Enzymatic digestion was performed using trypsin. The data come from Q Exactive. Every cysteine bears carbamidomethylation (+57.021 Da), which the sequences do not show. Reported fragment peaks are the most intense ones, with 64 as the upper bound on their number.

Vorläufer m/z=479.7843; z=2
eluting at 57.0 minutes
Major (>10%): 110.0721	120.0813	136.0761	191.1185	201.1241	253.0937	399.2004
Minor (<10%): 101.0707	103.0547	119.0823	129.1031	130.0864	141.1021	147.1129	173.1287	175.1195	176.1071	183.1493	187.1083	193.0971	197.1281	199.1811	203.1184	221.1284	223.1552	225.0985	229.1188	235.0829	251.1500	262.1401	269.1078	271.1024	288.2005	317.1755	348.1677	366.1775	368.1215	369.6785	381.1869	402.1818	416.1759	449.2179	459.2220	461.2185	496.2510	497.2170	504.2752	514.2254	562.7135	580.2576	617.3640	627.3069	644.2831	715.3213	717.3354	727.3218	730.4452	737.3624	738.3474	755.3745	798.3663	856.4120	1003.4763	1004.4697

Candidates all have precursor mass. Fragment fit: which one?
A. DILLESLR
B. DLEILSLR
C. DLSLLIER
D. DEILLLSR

A = DILLESLR. Matched b and y fragment ions: 6 for A, 4 for B, 3 for C and 1 for D.

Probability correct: 99%
Ion assignments: 175.1195 y(1), 288.2005 y(2), 504.2752 y(4), 617.3640 y(5), 730.4452 y(6), 229.1188 b(2), 201.1241 a(2)
Another precursor seems to contribute: AFMHLDTVFTQIDHDK/4 at m/z 480.24, with 147.1129 y(1), 262.1401 y(2), 399.2004 y(3), 514.2254 y(4), 627.3069 y(5), 715.3213 b(6), 856.4120 y(7)